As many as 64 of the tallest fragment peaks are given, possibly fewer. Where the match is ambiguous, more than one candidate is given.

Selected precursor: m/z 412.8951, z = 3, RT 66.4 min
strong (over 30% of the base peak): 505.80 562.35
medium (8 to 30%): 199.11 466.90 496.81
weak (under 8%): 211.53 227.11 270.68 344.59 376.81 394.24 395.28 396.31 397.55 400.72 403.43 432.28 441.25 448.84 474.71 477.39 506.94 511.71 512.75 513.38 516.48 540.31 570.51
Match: ILEELVHNNR
Match confidence: 99%
Molecular formula: C53H89N17O17
Monoisotopic mass: 1235.6622 Da
Mass error: +1.0 ppm
Intensity explained: 77%
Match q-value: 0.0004
Source protein: Capsular polysaccharide biosynthesis protein CapO (capO, A0A0H3K6C8)
Protein positions: 158-167
Species: Staphylococcus aureus
Neutral mass: 1235.663 Da
Order taken from the database: E4-V6, N8-R10
Peak assignments: 403.43 (y3 +NNR); 540.31 (y4 +H); 441.25 (y7^2+ +ELV); 505.80 (y8^2+ +E); 562.35 (y9^2+ +L); 227.11 (b2 +IL); 496.81 (y8-H2O^2+); 199.11 (a2)

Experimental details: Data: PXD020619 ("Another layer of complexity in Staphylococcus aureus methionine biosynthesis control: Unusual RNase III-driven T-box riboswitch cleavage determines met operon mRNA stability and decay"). organism=Staphylococcus aureus subsp. aureus str. Newman. Protease: trypsin. Spectra were acquired by CID fragmentation. The fragment scans are low resolution (about ±0.5 m/z).